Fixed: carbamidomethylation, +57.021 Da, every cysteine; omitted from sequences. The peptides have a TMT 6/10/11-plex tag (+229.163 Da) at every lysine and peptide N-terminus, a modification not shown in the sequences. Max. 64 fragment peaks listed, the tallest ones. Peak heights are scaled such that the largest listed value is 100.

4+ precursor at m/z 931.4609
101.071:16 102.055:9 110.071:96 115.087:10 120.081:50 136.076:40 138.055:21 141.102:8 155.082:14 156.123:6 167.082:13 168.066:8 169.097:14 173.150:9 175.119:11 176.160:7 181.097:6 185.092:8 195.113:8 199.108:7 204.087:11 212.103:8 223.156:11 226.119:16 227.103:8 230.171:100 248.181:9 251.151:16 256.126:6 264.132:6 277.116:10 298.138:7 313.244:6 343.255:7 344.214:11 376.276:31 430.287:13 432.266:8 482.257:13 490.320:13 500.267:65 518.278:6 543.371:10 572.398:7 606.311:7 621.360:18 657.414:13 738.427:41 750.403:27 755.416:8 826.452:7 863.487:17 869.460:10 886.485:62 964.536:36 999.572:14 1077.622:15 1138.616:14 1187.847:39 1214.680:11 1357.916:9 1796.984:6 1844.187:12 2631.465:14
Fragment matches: [(102.055, "immonium E"), (110.071, "immonium H"), (230.171, "intact tag"), (344.214, "b1"), (376.276, "y1"), (490.320, "y2"), (500.267, "b3-H3PO4"), (621.360, "y3"), (750.403, "y4"), (863.487, "y5"), (964.536, "y6"), (1077.622, "y7"), (1214.680, "y8")]
Hits: {"NSS(ph)PPPS(ph)PNKNNNAVDSGIHLTIEMNK": 0.60, "NSSPPPS(ph)PNKNNNAVDS(ph)GIHLTIEMNK": 0.15, "NS(ph)SPPPS(ph)PNKNNNAVDSGIHLTIEMNK": 0.05, "NSS(ph)PPPSPNKNNNAVDS(ph)GIHLTIEMNK": 0.05}
Localization is not certain.
From protein: Plasma membrane calcium-transporting ATPase 1 (ATP2B1, P20020)

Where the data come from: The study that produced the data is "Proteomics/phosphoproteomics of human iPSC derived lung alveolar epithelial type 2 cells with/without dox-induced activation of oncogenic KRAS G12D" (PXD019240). The sample under study is from Homo sapiens. Sample conditions: strain: iPSC line with NKX2-1 GFP and SFTPC tdTomato reporters; material: iPSC-derived alveolar epithelial type 2 cells; genotype: doxycycline-inducible KRAS G12D in AAVS1; extract: phosphopeptide enrichment; tmt mix: doxycycline vs vehicle. enzyme=trypsin. The spectra were recorded on Q Exactive HF-X. The software merged each recognised isotope cluster into one peak at charge 1.